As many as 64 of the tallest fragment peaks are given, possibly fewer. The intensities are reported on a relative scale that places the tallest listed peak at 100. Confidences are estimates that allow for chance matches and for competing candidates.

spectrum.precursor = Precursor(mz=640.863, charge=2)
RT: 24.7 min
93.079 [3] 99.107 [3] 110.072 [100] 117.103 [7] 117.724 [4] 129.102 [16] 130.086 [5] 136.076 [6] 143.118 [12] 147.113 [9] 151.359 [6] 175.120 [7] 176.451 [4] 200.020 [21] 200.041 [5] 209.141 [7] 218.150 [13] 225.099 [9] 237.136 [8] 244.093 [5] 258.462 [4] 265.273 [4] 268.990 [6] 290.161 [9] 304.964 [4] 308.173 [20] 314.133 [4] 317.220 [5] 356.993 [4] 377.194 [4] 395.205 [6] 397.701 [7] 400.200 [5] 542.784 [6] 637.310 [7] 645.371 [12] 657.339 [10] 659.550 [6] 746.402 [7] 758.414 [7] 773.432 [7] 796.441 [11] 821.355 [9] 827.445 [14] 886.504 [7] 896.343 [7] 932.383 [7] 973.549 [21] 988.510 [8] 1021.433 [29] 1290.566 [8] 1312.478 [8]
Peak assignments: 147.11 y1+; 218.15 y2+; 317.22 y3+; 773.43 y7+; 973.55 y9+; 308.17 b3+; 395.21 b4+; 827.45 b8+; 129.10 y1-H2O+; 130.09 y1-NH3+; 290.16 b3-H2O+; 377.19 b4-H2O+; 143.12 a2+; 209.14 int(VH-CO); 225.10 int(HS); 237.14 int(VH); 400.20 int(VYH); 110.07 imm(H); 136.08 imm(Y)
Hits: {"AVHSIGVYHVAK": 0.99}
Modified residues: none
Chemical formula: C59H93N17O15
Backbone bonds with an ion: 7 of 11

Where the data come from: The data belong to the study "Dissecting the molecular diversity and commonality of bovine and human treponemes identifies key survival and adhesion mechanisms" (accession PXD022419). Recorded for this sample: organism: Treponema phagedenis; material: cell pellet. The digestion used trypsin. Instrument | Q Exactive.